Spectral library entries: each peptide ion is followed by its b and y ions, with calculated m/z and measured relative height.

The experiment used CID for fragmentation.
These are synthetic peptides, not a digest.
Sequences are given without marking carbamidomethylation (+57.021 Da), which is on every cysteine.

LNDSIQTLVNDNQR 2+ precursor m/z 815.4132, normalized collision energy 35
228.134=1 b2
303.178=2 y2
343.161=3 b3
417.220=15 y3
430.193=8 b4
480.249=4 y8²⁺
532.247=27 y4
543.277=14 b5
544.278=5 y9²⁺
644.336=7 y11²⁺
646.290=100 y5
671.336=12 b6
701.850=11 y12²⁺
745.359=93 y6
758.871=18 y13²⁺
772.384=24 b7
858.443=36 y7
885.468=21 b8
959.490=49 y8
984.536=24 b9
1087.549=60 y9
1200.633=9 y10
1213.606=9 b11
1287.665=8 y11
1327.649=1 b12
1402.692=3 y12
1455.707=6 b13

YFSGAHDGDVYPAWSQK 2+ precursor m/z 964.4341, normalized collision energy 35
275.171=1 y2
311.139=1 b2
362.203=10 y3
398.171=1 b3
418.172=1 b8²⁺
455.193=1 b4
475.686=1 b9²⁺
525.220=1 b10²⁺
526.230=2 b5
547.269=1 y9²⁺
548.283=10 y4
619.320=6 y5
633.293=1 y11²⁺
655.278=1 b12²⁺
663.289=11 b6
690.796=1 b13²⁺
701.823=15 y12²⁺
716.373=100 y6
737.341=8 y13²⁺
765.852=7 y14²⁺
778.315=23 b7
783.836=2 b14²⁺
809.368=28 y15²⁺
827.352=6 b15²⁺
835.337=4 b8
879.436=35 y7
882.902=13 y16²⁺
891.381=3 b16²⁺
950.364=27 b9
978.504=22 y8
1049.432=32 b10
1093.531=4 y9
1150.553=33 y10
1212.496=83 b11
1265.580=27 y11
1309.548=1 b12
1380.585=13 b13
1402.639=15 y12
1473.676=3 y13
1530.697=2 y14
1566.665=15 b14
1617.729=2 y15
1653.697=5 b15
1764.798=1 y16
1781.755=2 b16

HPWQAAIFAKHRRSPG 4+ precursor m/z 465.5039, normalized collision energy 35
173.092=3 y2
211.103=1 b3²⁺
235.119=9 b2
237.133=1 y6³⁺
260.124=3 y3
275.132=8 b4²⁺
279.832=2 y7³⁺
310.651=6 b5²⁺
346.169=7 b6²⁺
352.533=5 y9³⁺
355.196=7 y6²⁺
384.210=2 b10³⁺
390.228=19 y10³⁺
402.711=5 b7²⁺
413.907=7 y11³⁺
416.225=12 y4
419.244=9 y7²⁺
421.198=4 b3
437.586=9 y12³⁺
454.762=17 y8²⁺
476.245=1 b8²⁺
480.272=2 y13³⁺
481.930=1 b12³⁺
511.764=3 b9²⁺
528.297=100 y9²⁺
533.964=2 b13³⁺
542.299=8 y14³⁺
549.257=11 b4
562.974=2 b14³⁺
572.326=3 y5
574.650=45 y15³⁺
575.811=26 b10²⁺
584.839=88 y10²⁺
595.325=3 b15³⁺
620.294=63 b5
620.357=63 y11²⁺
644.341=1 b11²⁺
655.876=16 y12²⁺
691.331=13 b6
709.385=1 y6
719.905=4 y13²⁺
722.391=1 b12²⁺
800.442=1 b13²⁺
804.415=3 b7
812.945=1 y14²⁺
837.480=1 y7
843.958=1 b14²⁺
861.471=1 y15²⁺
1022.521=1 b9

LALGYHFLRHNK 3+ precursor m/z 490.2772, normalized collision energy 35
147.113=1 y1
185.128=7 b2
199.611=1 y3²⁺
261.156=1 y2
277.662=1 y4²⁺
298.213=1 b3
328.182=1 b6²⁺
334.204=1 y5²⁺
355.234=1 b4
398.215=1 y3
401.716=1 b7²⁺
407.738=1 y6²⁺
458.258=1 b8²⁺
476.267=3 y7²⁺
518.297=1 b5
536.309=1 b9²⁺
554.316=1 y4
557.799=4 y8²⁺
586.310=16 y9²⁺
604.838=1 b10²⁺
642.852=100 y10²⁺
655.356=1 b6
661.859=1 b11²⁺
667.400=1 y5
678.370=25 y11²⁺
802.425=1 b7
814.468=1 y6
915.509=1 b8
951.527=1 y7
1071.610=1 b9

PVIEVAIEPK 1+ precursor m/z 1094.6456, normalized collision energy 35
310.213=2 b3
373.208=1 y3
439.255=28 b4
486.292=7 y4
538.324=30 b5
557.329=11 y5
609.361=95 b6
656.398=13 y6
722.445=59 b7
785.440=6 y7
851.487=100 b8
898.524=4 y8
948.540=5 b9
997.593=2 y9

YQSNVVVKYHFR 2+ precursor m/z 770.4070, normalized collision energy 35
292.129=17 b2
322.187=10 y2
379.161=4 b3
425.240=1 y6²⁺
459.246=35 y3
493.204=7 b4
524.309=4 y8²⁺
541.287=1 b9²⁺
581.330=10 y9²⁺
592.273=22 b5
622.310=99 y4
624.846=74 y10²⁺
683.351=2 b11²⁺
688.875=13 y11²⁺
691.341=15 b6
750.405=73 y5
790.409=10 b7
849.473=76 y6
918.504=5 b8
948.541=100 y7
1047.610=19 y8
1081.568=14 b9
1161.653=11 y9
1218.627=8 b10
1248.685=46 y10
1365.695=7 b11

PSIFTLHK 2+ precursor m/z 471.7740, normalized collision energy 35
147.113=10 y1
185.092=34 b2
284.172=11 y2
298.176=18 b3
323.190=1 y5²⁺
379.732=8 y6²⁺
397.256=10 y3
398.721=11 b7²⁺
423.248=21 y7²⁺
445.245=9 b4
498.303=28 y4
546.292=5 b5
645.372=100 y5
659.376=8 b6
758.456=87 y6
796.435=42 b7
845.488=56 y7

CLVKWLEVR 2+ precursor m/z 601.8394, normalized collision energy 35
175.119=5 y1
251.146=1 b4²⁺
274.122=93 b2
274.187=93 y2
344.186=1 b5²⁺
351.700=1 y5²⁺
373.190=46 b3
403.230=11 y3
415.748=6 y6²⁺
465.249=7 b7²⁺
465.282=7 y7²⁺
501.285=5 b4
514.784=4 b8²⁺
516.314=37 y4
521.824=4 y8²⁺
687.365=8 b5
702.393=100 y5
800.449=7 b6
830.488=71 y6
929.491=97 b7
929.557=97 y7
1028.560=8 b8
1042.641=1 y8

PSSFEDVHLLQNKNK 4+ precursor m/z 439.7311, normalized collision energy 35
130.422=1 y3³⁺
131.081=1 y2²⁺
147.113=1 y1
168.436=1 y4³⁺
185.092=2 b2
195.129=1 y3²⁺
211.122=1 y5³⁺
252.150=1 y4²⁺
261.156=1 y2
272.124=1 b3
286.512=1 y7³⁺
316.180=1 y5²⁺
332.198=14 y8³⁺
365.221=100 y9³⁺
372.722=3 y6²⁺
389.251=1 y3
403.563=6 y10³⁺
419.193=2 b4
429.264=16 y7²⁺
446.577=1 y11³⁺
450.198=3 b8²⁺
495.600=8 y12³⁺
497.793=15 y8²⁺
499.256=1 b13³⁺
503.294=3 y4
506.740=3 b9²⁺
524.611=15 y13³⁺
537.271=2 b14³⁺
547.327=3 y9²⁺
548.235=11 b5
553.621=4 y14³⁺
563.282=2 b10²⁺
604.841=6 y10²⁺
627.312=2 b11²⁺
631.352=1 y5
663.262=22 b6
669.362=13 y11²⁺
684.333=1 b12²⁺
742.896=14 y12²⁺
744.436=4 y6
748.381=1 b13²⁺
762.330=1 b7
786.412=2 y13²⁺
805.402=1 b14²⁺
857.520=1 y7
899.389=1 b8
994.579=1 y8
1012.473=1 b9
1093.648=1 y9
1125.557=1 b10

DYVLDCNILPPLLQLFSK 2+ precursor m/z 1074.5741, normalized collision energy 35
378.166=1 b3
381.213=2 y3
491.250=1 b4
494.297=2 y4
578.360=3 y10²⁺
606.277=1 b5
622.356=3 y5
735.440=4 y6
766.308=1 b6
829.453=1 y14²⁺
848.524=1 y7
880.351=2 b7
885.995=3 y15²⁺
935.529=1 y16²⁺
945.577=2 y8
993.435=11 b8
1017.061=1 y17²⁺
1042.630=100 y9
1106.519=26 b9
1155.714=19 y10
1203.571=1 b10
1268.798=1 y11
1413.708=1 b12
1526.792=3 b13
1542.871=1 y13
1654.851=1 b14
1657.898=2 y14
1767.935=1 b15
1870.051=1 y16
1915.003=1 b16

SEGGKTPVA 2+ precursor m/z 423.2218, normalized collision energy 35
189.123=22 y2
217.082=49 b2
258.163=1 y5²⁺
274.103=3 b3
286.176=2 y3
315.184=5 y7²⁺
329.164=11 b7²⁺
331.125=57 b4
378.698=66 b8²⁺
379.706=3 y8²⁺
387.224=12 y4
459.220=1 b5
515.319=2 y5
560.267=2 b6
572.340=3 y6
629.362=100 y7
657.320=14 b7
756.389=8 b8
758.404=1 y8